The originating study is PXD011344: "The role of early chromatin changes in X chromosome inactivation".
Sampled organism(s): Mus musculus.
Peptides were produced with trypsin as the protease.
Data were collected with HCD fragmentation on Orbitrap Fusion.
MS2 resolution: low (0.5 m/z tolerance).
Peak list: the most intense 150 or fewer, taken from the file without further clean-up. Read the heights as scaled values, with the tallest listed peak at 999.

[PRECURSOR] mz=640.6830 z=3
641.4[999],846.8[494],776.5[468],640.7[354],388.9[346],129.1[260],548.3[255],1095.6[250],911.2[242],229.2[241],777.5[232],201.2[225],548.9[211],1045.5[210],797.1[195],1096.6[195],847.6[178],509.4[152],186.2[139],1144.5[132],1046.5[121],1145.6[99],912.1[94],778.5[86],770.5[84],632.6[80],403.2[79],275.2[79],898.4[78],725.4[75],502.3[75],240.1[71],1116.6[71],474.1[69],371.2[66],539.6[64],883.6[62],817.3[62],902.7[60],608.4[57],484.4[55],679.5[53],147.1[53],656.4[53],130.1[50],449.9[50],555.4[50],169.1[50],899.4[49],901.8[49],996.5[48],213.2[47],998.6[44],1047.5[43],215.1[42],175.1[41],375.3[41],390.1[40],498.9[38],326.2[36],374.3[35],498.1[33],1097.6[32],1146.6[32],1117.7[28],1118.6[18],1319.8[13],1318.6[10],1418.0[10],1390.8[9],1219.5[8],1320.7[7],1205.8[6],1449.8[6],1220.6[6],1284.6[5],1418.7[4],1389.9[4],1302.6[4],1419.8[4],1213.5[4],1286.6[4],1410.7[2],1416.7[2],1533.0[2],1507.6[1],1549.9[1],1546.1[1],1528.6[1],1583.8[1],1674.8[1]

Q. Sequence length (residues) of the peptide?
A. The peptide has 17 residues.

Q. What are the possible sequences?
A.
#1 VEVNDRQGFVPAAYVKK, confident

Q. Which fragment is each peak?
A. 846.8 y15²⁺, 776.5 y7, 388.9 y7²⁺, 129.1 y1-H2O, 911.2 y16²⁺, 229.2 b2, 777.5 y7 13C, 201.2 a2, 1045.5 b9, 797.1 y14²⁺, 1144.5 b10, 1046.5 b9 13C, 1145.6 b10 13C, 275.2 y2, 898.4 b8, 608.4 y5, 679.5 y6, 147.1 y1, 449.9 b8²⁺, 899.4 b8 13C, 374.3 y3

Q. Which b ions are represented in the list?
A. b2, b8, b9 and b10.